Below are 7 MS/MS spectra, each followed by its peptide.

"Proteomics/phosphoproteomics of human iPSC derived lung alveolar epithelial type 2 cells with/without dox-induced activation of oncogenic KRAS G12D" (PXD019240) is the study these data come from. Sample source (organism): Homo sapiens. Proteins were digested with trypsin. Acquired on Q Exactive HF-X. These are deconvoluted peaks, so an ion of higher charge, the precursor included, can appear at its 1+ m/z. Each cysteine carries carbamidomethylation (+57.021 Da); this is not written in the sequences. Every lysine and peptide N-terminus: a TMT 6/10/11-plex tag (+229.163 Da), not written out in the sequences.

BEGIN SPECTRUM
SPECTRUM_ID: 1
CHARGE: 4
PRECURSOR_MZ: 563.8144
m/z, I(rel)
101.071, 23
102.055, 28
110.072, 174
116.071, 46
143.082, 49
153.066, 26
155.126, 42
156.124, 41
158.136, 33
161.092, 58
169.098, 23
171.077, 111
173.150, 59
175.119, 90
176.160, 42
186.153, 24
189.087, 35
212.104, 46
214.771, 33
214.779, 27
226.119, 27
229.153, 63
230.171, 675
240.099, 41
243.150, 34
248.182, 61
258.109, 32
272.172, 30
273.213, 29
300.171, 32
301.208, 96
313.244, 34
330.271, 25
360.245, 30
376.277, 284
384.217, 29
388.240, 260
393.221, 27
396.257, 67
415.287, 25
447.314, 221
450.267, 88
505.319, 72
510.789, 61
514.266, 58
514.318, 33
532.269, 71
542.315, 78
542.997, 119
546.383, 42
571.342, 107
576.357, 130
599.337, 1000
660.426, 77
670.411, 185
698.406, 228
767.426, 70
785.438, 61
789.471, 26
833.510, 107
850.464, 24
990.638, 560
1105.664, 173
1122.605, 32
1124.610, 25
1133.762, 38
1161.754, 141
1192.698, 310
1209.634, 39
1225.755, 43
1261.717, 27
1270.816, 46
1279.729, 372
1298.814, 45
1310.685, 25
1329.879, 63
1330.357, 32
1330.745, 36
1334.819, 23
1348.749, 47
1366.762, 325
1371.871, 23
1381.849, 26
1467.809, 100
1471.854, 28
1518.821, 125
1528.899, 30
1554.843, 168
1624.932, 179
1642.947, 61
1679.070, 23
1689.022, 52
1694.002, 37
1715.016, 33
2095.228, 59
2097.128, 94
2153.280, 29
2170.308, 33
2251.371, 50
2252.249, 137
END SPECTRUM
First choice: ASPGGVSTSSSDGKAEK
Estimated confidence: 0.99
Close rivals: none close
Fragment assignments:
- b5, 599.34
- cleaved tag, 230.17
- y5, 990.64
- y8, 1279.73
- y9, 1366.76
- y7, 1192.70
- y1, 376.28
- b2, 388.24
- b6, 698.41
- a6, 670.41
- y6, 1105.66
- y11, 1554.84
- prec, 2252.25
- y3, 576.36
- internal ST-H2O, 171.08
- a5, 571.34
- y10, 1467.81
- b1, 301.21
- b4, 542.32
- y2, 505.32
- b7-H2O, 767.43
- b7, 785.44
- internal ST-CO, 161.09
- y9-H2O, 1348.75
- internal PGG, 212.10
- internal ST, 189.09
- a4, 514.32
- a2, 360.25
- a1, 273.21
- Imm-E, 102.06
- y8-H2O, 1261.72
- internal GK, 415.29

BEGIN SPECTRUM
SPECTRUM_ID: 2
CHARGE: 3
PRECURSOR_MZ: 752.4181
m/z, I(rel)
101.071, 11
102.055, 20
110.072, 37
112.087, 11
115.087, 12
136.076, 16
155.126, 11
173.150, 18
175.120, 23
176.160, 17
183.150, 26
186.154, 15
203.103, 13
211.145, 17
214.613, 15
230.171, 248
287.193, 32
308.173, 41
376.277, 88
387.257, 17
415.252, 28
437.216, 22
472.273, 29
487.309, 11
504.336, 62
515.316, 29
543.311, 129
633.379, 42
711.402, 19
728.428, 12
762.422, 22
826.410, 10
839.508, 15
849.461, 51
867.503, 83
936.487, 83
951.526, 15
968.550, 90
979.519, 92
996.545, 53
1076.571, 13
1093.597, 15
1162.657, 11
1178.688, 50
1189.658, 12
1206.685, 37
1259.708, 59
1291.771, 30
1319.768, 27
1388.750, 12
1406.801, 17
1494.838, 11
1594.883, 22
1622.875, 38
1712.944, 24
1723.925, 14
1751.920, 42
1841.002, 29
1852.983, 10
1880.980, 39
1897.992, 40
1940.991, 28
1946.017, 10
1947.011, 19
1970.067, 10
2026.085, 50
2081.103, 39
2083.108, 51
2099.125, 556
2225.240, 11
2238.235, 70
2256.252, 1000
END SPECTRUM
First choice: GQGAPAREPIISSEEQK
Estimated confidence: 0.99
Close rivals: none close
Fragment assignments:
- cleaved tag, 230.17
- b4, 543.31
- b8-NH3, 979.52
- a8, 968.55
- y1, 376.28
- y6, 936.49
- b7, 867.50
- y2, 504.34
- y9, 1259.71
- b8, 996.55
- y5, 849.46
- a10, 1178.69
- b15, 1751.92
- y3, 633.38
- b14, 1622.88
- b10, 1206.69
- b1, 287.19
- a11, 1291.77
- a4, 515.32
- y15, 1841.00
- b3, 472.27
- b2, 415.25
- b11, 1319.77
- y13, 1712.94
- y4, 762.42
- a14, 1594.88
- Imm-E, 102.06
- b6, 711.40
- b12, 1406.80
- a2, 387.26
- a7, 839.51
- b9, 1093.60
- a15, 1723.93
- b9-NH3, 1076.57
- b10-NH3, 1189.66
- y10, 1388.75
- Imm-R-NH3, 112.09
- y2-NH3, 487.31
- y8, 1162.66
- Imm-Q, 101.07

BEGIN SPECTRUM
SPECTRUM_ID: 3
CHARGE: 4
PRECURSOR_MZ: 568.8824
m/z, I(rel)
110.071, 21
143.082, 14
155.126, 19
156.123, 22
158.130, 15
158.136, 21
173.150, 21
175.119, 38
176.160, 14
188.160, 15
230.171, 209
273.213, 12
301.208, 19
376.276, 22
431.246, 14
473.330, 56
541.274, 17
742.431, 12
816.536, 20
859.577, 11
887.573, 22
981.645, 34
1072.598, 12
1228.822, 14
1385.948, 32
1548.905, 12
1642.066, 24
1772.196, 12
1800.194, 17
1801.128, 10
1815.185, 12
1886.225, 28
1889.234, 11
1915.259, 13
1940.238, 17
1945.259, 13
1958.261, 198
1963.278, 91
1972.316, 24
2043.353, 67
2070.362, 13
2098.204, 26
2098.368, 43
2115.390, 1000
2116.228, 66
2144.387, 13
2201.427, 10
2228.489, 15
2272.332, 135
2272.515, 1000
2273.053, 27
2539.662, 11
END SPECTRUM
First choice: AASKAPTKKPK
Estimated confidence: 0.90
Close rivals: none close
Fragment assignments:
- prec, 2272.52
- cleaved tag, 230.17
- y2, 473.33
- y6, 1385.95
- y10, 1972.32
- y1, 376.28
- b5, 887.57
- b4, 816.54
- b1, 301.21
- b9, 1800.19
- a1, 273.21
- a9, 1772.20
- a5, 859.58

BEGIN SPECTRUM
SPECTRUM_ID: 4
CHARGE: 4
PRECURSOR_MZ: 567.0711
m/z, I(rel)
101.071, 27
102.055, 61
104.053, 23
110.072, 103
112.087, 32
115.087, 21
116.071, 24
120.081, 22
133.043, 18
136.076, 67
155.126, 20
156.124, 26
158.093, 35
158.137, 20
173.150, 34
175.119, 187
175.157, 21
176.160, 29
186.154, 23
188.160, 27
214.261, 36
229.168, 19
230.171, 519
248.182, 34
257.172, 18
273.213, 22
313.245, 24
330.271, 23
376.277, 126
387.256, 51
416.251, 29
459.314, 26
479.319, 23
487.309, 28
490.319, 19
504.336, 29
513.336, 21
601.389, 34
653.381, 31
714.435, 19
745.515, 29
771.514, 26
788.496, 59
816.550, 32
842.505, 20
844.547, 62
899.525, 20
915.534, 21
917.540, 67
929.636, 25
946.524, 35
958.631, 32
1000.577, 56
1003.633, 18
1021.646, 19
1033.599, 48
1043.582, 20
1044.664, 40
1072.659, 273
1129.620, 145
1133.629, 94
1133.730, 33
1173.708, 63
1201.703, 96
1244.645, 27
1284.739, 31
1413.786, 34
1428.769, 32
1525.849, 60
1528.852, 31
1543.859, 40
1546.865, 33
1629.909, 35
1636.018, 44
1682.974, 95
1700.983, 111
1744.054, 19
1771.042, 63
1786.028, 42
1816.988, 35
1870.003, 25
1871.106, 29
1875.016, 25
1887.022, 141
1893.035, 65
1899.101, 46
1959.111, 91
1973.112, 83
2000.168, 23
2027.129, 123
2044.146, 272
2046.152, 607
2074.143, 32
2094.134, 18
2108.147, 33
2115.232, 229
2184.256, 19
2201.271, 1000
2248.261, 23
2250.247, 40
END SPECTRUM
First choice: WKALDEM(+15.99)EKQQR
Estimated confidence: 0.99
Close rivals: none close
Fragment assignments:
- cleaved tag, 230.17
- b5, 1072.66
- y1, 175.12
- y7-CH4SO, 1129.62
- b6, 1201.70
- y5, 917.54
- b9-CH4SO, 1771.04
- a6, 1173.71
- b3, 844.55
- Imm-E, 102.06
- y4, 788.50
- y6-CH4SO, 1000.58
- b2²⁺, 387.26
- b10-CH4SO, 1899.10
- y11-CH4SO, 1786.03
- a5, 1044.66
- y1-NH3, 158.09
- b8-CH4SO, 1413.79
- b11-NH3, 2074.14
- y10-CH4SO, 1428.77
- Imm-R-NH3, 112.09
- a3, 816.55
- b7-CH4SO, 1284.74
- b1, 416.25
- a2, 745.52
- Imm-Q, 101.07
- y8-CH4SO, 1244.65
- Imm-M, 104.05
- b4²⁺, 479.32
- y5-H2O, 899.53

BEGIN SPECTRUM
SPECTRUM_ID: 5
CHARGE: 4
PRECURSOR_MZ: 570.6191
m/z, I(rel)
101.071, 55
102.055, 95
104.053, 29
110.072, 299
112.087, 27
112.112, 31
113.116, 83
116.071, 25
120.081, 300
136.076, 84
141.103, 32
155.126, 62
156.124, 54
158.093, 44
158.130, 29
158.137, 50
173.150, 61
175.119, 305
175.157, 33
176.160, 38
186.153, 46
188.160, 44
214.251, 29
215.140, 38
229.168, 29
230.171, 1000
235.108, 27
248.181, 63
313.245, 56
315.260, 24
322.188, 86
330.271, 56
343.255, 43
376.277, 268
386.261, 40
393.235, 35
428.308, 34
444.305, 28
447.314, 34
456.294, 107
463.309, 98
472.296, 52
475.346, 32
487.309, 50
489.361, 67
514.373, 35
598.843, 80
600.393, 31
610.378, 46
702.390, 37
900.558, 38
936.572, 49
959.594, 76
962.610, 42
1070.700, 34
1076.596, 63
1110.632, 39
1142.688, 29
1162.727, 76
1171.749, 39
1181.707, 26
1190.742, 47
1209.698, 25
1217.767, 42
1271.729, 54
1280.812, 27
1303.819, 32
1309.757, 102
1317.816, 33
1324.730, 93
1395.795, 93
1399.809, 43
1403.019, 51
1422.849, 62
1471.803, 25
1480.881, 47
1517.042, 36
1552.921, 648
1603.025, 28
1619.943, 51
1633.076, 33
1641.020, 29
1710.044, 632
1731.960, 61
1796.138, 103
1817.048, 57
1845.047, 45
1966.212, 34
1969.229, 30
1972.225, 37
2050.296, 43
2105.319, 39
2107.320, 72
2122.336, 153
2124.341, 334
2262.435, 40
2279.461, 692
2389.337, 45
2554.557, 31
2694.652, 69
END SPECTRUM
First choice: LEQLKTHVQVIKR
Estimated confidence: 0.90
Close rivals: none close
Fragment assignments:
- cleaved tag, 230.17
- prec, 2279.46
- y1, 175.12
- Imm-H, 110.07
- Imm-E, 102.06
- Imm-Q, 101.07
- b2, 472.30
- y1-NH3, 158.09
- b1, 343.26
- b6, 1171.75
- b5, 1070.70
- a2, 444.31
- Imm-R-NH3, 112.09
- a1, 315.26

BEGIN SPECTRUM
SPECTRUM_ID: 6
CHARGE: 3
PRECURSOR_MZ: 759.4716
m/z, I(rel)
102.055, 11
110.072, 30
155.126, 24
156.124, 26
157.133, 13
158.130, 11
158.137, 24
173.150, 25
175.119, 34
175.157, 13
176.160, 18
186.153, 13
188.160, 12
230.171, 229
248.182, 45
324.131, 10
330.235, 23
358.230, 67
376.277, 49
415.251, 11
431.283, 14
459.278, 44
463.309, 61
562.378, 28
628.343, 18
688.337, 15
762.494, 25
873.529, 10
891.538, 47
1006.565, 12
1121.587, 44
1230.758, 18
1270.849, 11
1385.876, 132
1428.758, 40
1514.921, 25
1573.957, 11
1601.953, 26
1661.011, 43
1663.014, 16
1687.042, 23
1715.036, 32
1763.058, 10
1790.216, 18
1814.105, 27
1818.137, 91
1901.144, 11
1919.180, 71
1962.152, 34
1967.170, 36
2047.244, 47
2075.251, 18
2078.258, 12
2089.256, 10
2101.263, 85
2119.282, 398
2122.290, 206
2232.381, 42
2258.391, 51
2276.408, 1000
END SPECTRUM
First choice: QTPKKDESLVSK
Estimated confidence: 0.99
Close rivals: none close
Fragment assignments:
- prec, 2276.41
- cleaved tag, 230.17
- b6, 1385.88
- y10, 1818.14
- y11, 1919.18
- b1, 358.23
- y2, 463.31
- y1, 376.28
- y6, 891.54
- b2, 459.28
- b9, 1715.04
- y3, 562.38
- b10, 1814.11
- b8, 1601.95
- b7, 1514.92
- y5, 762.49
- a1, 330.24
- a9, 1687.04
- a2, 431.28
- y7, 1006.57
- b11, 1901.14
- a8, 1573.96
- Imm-E, 102.06
- b5, 1270.85
- y6-H2O, 873.53

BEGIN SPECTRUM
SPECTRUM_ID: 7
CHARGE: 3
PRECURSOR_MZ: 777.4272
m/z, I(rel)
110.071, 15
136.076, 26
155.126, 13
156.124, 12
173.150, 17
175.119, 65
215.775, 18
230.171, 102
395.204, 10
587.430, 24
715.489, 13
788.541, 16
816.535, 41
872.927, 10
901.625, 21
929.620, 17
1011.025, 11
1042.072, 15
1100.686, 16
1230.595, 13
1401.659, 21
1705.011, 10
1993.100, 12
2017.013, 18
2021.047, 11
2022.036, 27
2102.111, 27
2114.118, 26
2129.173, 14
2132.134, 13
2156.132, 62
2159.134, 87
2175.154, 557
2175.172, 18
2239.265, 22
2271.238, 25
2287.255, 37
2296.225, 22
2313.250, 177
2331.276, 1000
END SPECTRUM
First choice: KQTIGNSCKACGYR
Estimated confidence: 0.90
Close rivals: none close
Fragment assignments:
- cleaved tag, 230.17
- y1, 175.12
- b3, 816.54
- Imm-Y, 136.08
- b1, 587.43
- a4, 901.63
- y10, 1401.66
- b4, 929.62
- b6, 1100.69
- a3, 788.54
- b2, 715.49
- y8, 1230.60
- b12, 1993.10
- b9, 1705.01
- y3, 395.20